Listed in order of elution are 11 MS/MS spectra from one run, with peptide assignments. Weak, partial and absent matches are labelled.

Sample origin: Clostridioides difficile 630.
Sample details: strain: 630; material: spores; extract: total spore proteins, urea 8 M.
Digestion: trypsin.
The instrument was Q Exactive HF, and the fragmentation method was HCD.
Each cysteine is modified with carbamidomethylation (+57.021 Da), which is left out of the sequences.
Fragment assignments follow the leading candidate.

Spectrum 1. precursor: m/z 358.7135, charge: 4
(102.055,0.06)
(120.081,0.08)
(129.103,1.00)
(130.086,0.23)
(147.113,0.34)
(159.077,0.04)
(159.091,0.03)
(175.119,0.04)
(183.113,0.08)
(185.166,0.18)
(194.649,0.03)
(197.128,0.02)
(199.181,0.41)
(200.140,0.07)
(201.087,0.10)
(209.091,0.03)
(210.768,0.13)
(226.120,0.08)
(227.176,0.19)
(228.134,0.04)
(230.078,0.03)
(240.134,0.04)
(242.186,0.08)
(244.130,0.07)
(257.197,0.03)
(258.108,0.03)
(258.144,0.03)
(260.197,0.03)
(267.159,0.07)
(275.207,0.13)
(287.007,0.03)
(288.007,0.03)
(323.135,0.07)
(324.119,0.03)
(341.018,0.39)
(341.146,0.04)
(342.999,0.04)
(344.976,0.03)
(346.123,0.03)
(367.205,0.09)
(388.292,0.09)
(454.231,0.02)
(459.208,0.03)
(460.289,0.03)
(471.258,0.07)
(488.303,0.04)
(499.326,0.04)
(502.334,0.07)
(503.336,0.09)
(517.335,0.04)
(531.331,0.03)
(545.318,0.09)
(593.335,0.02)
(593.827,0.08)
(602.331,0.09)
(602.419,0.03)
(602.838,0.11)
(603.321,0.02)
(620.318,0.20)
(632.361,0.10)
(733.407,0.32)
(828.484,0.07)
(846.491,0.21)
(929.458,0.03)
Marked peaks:
147.113	y1 +K
275.207	y2 +K
388.292	y3 +L
194.649	y3 2+
517.335	y4 +E
632.361	y5 +D
733.407	y6 +T
367.205	y6 2+
846.491	y7 +L
545.318	y9 2+ +DK
602.331	y10 2+ +N
227.176	b2 +IL
129.103	y1-H2O
130.086	y1-NH3
257.197	y2-H2O
499.326	y4-H2O
828.484	y7-H2O
593.335	y10-H2O 2+
593.827	y10-NH3 2+
199.181	a2
200.140	int. LN-CO
228.134	int. LN
230.078	int. ND
242.186	int. KL
244.130	int. DK
346.123	int. TDE
459.208	int. LTDE
471.258	int. LNDK
102.055	imm E
602.838	y10 2+ isotope
Top hit: ILNDKLTDELKK with an M+2 precursor (prob. 0.99)

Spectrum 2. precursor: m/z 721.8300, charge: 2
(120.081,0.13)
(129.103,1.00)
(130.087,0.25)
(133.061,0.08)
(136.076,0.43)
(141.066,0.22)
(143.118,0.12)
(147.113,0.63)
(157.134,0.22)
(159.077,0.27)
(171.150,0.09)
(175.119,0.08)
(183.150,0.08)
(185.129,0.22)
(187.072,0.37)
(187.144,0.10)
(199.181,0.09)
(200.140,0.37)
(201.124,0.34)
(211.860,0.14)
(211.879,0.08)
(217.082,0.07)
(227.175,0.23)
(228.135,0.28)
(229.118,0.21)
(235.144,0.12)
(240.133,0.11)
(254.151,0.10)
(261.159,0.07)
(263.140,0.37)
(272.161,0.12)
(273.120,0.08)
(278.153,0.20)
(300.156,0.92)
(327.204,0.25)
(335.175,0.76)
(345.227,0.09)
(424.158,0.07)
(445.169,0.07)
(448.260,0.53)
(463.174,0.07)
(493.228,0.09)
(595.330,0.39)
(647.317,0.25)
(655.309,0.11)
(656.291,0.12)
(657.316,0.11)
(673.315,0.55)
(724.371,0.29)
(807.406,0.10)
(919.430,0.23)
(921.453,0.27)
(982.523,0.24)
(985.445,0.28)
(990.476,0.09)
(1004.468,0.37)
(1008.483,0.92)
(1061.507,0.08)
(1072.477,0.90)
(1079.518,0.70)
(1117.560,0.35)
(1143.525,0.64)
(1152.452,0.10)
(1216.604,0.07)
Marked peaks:
147.113	y1 +K
278.153	y2 +M
335.175	y3 +G
448.260	y4 +L
595.330	y5 +F
724.371	y6 +E
985.445	y8 +NM[Oxidation]
493.228	y8 2+
1072.477	y9 +S
1143.525	y10 +A
187.072	b2 +AD
300.156	b3 +I
129.103	y1-H2O
130.087	y1-NH3
807.406	y7-CH4SO
921.453	y8-CH4SO
1008.483	y9-CH4SO
1079.518	y10-CH4SO
655.309	b7-CH4SO
159.077	a2
272.161	a3
273.120	int. ASN
424.158	int. M[Oxidation]EF
120.081	imm F
Top hit: ADIASNM[Oxidation]EFLGMK (prob. 0.90)

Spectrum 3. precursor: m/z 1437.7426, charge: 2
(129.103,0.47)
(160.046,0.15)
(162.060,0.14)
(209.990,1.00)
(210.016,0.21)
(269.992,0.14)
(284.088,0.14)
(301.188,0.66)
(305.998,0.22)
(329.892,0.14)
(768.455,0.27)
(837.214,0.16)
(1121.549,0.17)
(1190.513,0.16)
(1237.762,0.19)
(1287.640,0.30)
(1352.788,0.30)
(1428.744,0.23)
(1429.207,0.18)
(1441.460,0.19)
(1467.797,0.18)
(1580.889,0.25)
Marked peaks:
301.188	y3 +PGK
768.455	y7
1237.762	y11
1352.788	y12 +D
1467.797	y13 +N[Deamidated]
1580.889	y14 +L
129.103	y1-H2O
1428.744	parent-NH3 2+
Top hit: KYNTTENEIAELN[Deamidated]DIKLDEPIKPGK with an M+1 precursor (prob. 0.90)

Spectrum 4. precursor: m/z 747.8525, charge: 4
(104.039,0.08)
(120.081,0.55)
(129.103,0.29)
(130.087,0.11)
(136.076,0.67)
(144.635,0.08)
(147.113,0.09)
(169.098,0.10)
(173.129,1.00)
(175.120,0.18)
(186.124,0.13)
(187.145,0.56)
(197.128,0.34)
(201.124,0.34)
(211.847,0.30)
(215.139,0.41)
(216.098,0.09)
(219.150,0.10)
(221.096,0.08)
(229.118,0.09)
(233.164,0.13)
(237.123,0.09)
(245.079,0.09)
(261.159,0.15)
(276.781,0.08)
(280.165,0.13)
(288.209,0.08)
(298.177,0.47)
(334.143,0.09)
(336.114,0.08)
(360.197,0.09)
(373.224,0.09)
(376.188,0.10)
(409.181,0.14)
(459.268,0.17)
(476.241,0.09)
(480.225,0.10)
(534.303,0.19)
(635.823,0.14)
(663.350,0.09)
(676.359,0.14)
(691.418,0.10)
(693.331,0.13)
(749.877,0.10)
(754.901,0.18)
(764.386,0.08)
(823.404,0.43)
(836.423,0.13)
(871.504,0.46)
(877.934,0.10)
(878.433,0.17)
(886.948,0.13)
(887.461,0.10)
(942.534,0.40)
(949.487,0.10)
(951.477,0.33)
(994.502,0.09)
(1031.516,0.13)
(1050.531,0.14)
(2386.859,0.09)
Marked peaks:
175.120	y1 +R
534.303	y4 +PVY
663.350	y5 +E
951.477	y7 +CK
476.241	y7 2+
1050.531	y8 +V
635.823	y10 2+ +GY
693.331	y11 2+ +D
749.877	y12 2+ +L
823.404	y13 2+ +F
201.124	b2 +SI
409.181	b7 2+
173.129	a2
376.188	int. FLD
120.081	imm F
136.076	imm Y
Top hit: SIDEEN[Deamidated]KDPNSIFLDGYVCKEPVYR (prob. 0.45); or SIDEENKDPN[Deamidated]SIFLDGYVCKEPVYR (prob. 0.40); or other (prob. 0.15)

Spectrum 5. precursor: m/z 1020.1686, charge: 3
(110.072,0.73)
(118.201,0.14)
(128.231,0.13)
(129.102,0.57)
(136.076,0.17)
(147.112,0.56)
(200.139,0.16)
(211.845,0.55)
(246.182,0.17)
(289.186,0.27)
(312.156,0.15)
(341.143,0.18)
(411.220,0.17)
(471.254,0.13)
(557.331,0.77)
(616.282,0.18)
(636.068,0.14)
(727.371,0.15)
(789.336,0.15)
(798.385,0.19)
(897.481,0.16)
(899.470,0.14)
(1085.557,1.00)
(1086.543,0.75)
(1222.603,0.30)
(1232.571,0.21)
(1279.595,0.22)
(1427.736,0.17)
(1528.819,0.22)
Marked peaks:
147.112	y1 +K
289.186	y3 +AA
1222.603	y11
471.254	b4
616.282	b11 2+
129.102	y1-H2O
200.139	y2-H2O
341.143	b3-NH3
110.072	imm H
136.076	imm Y
Top hit: KDNISDDVNMVVYTAAVHPDNEELVAAK with an M+1 precursor (prob. 0.60); or other (prob. 0.40)

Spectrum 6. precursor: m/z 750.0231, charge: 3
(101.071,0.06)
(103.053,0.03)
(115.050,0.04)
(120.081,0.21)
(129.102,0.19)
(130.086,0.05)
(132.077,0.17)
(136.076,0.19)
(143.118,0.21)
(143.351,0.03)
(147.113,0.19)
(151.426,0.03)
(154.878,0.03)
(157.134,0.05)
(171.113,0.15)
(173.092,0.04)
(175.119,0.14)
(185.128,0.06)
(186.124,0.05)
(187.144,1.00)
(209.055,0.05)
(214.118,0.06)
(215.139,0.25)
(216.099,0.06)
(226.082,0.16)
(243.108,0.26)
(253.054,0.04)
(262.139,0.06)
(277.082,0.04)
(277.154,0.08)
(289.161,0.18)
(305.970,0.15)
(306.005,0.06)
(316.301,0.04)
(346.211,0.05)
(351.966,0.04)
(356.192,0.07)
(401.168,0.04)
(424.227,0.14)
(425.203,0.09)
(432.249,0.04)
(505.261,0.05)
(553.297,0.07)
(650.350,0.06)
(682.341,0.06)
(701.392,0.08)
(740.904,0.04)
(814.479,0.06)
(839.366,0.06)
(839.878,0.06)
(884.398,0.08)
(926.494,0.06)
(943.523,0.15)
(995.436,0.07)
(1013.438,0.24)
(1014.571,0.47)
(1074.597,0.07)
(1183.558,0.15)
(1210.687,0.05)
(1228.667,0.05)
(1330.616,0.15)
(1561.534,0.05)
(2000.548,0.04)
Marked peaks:
147.113	y1 +K
262.139	y2 +D
425.203	y3 +Y
553.297	y4 +K
277.154	y4 2+
682.341	y5 +E
884.398	y7 +SD
1013.438	y8 +E
1330.616	y11 +FGI
839.366	y14 2+ +AEM[Oxidation]
215.139	b2 +TL
129.102	y1-H2O
130.086	y1-NH3
995.436	y8-H2O
187.144	a2
143.118	int. GI-CO
157.134	int. LA-CO
171.113	int. GI
185.128	int. LA
243.108	int. NQ
356.192	int. LNQ
101.071	imm Q
120.081	imm F
136.076	imm Y
Top hit: TLNQLAEM[Oxidation]FGIESDEKYDK with an M+1 precursor (prob. 0.98)

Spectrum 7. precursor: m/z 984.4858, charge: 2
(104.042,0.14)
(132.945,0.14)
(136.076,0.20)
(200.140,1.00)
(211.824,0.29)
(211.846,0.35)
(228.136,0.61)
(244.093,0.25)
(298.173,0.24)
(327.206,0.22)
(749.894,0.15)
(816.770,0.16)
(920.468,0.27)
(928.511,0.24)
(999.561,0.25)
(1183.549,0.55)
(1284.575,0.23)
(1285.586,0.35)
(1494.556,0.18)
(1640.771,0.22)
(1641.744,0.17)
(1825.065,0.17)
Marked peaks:
1183.549	y10
1640.771	y15
228.136	b2 +NL
327.206	b3 +V
200.140	a2
244.093	int. NE
136.076	imm Y
Top hit: NLVGGELTGYNEMLTEAR with an M+1 precursor (prob. 0.60); or other (prob. 0.40)

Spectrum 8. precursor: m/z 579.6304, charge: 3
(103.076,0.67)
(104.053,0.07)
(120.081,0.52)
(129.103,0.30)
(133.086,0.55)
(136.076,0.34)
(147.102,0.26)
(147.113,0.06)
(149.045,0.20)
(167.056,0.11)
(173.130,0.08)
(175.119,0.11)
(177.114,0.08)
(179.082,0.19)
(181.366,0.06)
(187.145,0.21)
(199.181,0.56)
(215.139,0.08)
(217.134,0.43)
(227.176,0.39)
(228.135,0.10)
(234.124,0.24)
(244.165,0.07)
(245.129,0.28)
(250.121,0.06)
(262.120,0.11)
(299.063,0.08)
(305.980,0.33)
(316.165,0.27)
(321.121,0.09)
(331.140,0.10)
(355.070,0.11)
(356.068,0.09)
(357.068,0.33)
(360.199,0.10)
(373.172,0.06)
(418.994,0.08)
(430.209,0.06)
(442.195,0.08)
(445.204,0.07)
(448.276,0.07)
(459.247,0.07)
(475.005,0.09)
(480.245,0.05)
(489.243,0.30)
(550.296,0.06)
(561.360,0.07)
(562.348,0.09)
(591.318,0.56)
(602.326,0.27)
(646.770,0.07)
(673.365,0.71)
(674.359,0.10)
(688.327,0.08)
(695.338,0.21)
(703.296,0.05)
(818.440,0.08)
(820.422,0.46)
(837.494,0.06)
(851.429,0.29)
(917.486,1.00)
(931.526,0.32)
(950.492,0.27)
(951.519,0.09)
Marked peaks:
175.119	y1 +R
360.199	y3 +AN
489.243	y4 +E
245.129	y4 2+
602.326	y5 +I
673.365	y6 +A
820.422	y7 +F
917.486	y8 +P
459.247	y8 2+
262.120	b2 +NF
331.140	b3-H2O
430.209	b4-H2O
234.124	a2
316.165	int. PFA
120.081	imm F
Top hit: NFSVSNAVPFAIEANR with an M+1 precursor (prob. 0.98)

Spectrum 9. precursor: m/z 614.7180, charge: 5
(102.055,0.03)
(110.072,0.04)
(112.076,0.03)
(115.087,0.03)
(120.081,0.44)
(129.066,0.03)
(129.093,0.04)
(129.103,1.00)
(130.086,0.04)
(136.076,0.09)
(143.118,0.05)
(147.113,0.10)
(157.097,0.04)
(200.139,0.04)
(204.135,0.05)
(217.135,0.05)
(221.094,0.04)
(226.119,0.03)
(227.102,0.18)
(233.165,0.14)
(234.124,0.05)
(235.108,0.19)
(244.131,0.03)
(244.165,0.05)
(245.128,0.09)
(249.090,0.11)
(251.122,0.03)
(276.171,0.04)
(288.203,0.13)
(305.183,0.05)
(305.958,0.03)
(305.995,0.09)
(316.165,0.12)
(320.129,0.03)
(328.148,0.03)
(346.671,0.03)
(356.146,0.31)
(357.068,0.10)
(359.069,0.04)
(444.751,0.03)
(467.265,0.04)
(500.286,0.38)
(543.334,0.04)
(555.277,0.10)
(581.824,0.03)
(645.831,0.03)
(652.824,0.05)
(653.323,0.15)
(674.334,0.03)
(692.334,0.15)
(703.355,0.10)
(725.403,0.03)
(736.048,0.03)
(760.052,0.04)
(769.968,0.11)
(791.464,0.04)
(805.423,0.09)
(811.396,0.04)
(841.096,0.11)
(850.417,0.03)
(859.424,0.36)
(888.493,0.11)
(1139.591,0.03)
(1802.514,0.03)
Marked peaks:
147.113	y1 +K
204.135	y2 +G
305.183	y3 +T
555.277	y5 +SY
692.334	y6 +H
346.671	y6 2+
805.423	y7 +L
467.265	y8 2+ +K
645.831	y11 2+ +EID
859.424	y15 2+
736.048	y19 3+
841.096	y22 3+ +PFA
249.090	b2 +M[Oxidation]T
320.129	b3 +A
129.103	y1-H2O
130.086	y1-NH3
674.334	y6-H2O
850.417	y15-H2O 2+
221.094	a2
316.165	int. PFA
102.055	imm E
110.072	imm H
120.081	imm F
136.076	imm Y
Top hit: M[Oxidation]TAVKPFAVNFKPSNEEIDKLHSYTGK with an M+2 precursor (prob. 0.95)

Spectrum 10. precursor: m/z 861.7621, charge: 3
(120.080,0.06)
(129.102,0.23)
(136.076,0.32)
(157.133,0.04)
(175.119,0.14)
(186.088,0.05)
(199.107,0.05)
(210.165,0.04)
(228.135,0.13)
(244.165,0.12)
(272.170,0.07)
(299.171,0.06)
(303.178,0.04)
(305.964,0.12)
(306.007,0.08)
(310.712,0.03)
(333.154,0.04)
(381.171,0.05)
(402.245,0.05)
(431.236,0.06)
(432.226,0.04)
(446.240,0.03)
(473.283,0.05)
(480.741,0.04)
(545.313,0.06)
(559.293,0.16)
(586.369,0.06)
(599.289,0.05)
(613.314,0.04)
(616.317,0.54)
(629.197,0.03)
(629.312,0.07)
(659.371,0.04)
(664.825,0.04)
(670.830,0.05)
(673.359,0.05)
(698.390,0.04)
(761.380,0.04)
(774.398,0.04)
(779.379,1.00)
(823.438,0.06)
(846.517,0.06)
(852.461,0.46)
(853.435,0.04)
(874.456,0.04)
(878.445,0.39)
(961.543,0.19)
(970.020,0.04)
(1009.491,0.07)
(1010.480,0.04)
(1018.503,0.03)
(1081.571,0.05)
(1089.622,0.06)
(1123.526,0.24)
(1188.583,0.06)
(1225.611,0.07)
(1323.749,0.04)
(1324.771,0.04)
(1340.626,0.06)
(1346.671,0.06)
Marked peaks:
175.119	y1 +R
303.178	y3 +GA
431.236	y5 +GA
559.293	y7 +GA
616.317	y8 +G
779.379	y9 +Y
878.445	y10 +V
1009.491	y11 +M
1123.526	y12 +N
228.135	b3 +IGG
299.171	b4 +A
446.240	b5 +F
545.313	b6 +V
673.359	b7 +Q
1188.583	b12
1346.671	b14 +SA
599.289	y8-NH3
1010.480	y21-H2O 2+
186.088	int. GGA
333.154	int. GGAF
120.080	imm F
136.076	imm Y
Top hit: IGGAFVQAESEVSAINMVYGGAGAGAR with an M+1 precursor (prob. 0.99)

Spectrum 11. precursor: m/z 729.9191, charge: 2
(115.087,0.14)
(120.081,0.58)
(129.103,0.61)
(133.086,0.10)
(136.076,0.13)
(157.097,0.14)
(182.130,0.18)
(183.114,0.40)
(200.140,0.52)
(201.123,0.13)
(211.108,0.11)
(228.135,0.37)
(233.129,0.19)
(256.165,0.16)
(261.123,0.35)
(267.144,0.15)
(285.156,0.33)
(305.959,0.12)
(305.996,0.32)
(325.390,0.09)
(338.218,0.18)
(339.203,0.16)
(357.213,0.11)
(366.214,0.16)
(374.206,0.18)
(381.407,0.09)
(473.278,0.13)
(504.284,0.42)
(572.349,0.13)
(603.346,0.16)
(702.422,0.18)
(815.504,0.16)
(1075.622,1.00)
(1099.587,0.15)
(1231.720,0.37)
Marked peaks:
357.213	y3 +LN[Ammonia-loss]K
504.284	y4 +F
603.346	y5 +V
702.422	y6 +V
815.504	y7 +I
1075.622	y9 +PY
1231.720	y11 +GV
228.135	b2 +QV
285.156	b3 +G
129.103	y1-H2O
339.203	y3-H2O
211.108	b2-NH3
267.144	b3-H2O
366.214	b4-H2O
200.140	a2
157.097	int. VG
233.129	int. PY-CO
256.165	int. VGV
261.123	int. PY
374.206	int. PYI
473.278	int. VPYI
572.349	int. PYIVV
120.081	imm F
136.076	imm Y
Top hit: QVGVPYIVVFLN[Ammonia-loss]K (prob. 0.75); or other (prob. 0.25)